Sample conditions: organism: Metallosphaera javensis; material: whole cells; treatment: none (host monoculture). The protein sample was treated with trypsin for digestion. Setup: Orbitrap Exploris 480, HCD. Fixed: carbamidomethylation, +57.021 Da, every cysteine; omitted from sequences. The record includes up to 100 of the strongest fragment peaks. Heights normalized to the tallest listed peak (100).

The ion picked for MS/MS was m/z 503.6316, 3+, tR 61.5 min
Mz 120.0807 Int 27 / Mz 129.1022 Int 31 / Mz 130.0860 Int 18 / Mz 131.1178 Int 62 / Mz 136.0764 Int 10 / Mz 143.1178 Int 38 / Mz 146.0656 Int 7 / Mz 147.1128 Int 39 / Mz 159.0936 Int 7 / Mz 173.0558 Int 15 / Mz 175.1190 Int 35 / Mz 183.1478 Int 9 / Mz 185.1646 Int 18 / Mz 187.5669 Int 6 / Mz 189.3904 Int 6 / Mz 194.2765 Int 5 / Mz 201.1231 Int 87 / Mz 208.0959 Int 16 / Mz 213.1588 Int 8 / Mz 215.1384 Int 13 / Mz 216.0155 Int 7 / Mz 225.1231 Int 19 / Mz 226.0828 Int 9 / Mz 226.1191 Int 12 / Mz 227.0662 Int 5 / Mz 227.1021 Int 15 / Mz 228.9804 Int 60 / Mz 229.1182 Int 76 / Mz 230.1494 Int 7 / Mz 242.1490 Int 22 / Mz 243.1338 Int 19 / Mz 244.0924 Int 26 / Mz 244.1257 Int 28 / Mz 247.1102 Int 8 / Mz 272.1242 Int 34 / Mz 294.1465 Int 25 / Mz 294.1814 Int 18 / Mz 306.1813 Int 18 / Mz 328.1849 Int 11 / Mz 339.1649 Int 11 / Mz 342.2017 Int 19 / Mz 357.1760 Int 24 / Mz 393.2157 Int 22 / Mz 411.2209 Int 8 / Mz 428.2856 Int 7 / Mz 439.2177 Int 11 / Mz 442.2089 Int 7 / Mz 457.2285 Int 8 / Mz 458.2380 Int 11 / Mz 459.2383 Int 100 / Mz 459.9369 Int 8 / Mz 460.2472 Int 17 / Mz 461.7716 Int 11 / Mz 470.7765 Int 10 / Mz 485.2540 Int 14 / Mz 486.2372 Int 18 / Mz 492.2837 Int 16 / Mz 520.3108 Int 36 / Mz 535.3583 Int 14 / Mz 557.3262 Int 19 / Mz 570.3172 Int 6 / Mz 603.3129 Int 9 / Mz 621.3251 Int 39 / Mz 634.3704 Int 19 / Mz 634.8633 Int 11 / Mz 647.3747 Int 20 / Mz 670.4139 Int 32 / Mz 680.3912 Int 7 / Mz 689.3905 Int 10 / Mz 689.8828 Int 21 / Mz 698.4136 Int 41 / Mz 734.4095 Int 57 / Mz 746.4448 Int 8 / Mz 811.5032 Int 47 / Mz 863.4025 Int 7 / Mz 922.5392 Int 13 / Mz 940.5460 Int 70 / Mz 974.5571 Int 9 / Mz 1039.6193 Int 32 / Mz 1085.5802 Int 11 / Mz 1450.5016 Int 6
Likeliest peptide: LQDIVELYKIFK
Reliability: high, 90%
Close rivals: none found
Elemental formula: C73H117N15O19; Calculated mass: 1507.8650 Da; Explained intensity: 34%; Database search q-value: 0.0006; Measured neutral mass: 1507.873 Da; Residues whose order the peaks leave open: L1-Q2, K9-I10
Peak labels: 940.5460 = y7 | 811.5032 = y6 | 698.4136 = y5 | 147.1128 = y1 | 520.3108 = y8++ | 1039.6193 = y8 | 129.1022 = y1-H2O | 120.0807 = imm. F | 357.1760 = b3 | 242.1490 = b2 | 689.8828 = y11-NH3++ | 342.2017 = int(IVE) | 634.3704 = y10++ | 225.1231 = b2-NH3 | 130.0860 = y1-NH3 | 294.1814 = y2 | 535.3583 = y4 | 922.5392 = y7-H2O | 461.7716 = y7-H2O++ | 328.1849 = int(DIV) | 1085.5802 = b9-NH3 | 339.1649 = b3-H2O | 470.7765 = y7++ | 689.3905 = y11-H2O++ | 136.0764 = imm. Y | 457.2285 = int(DIVE)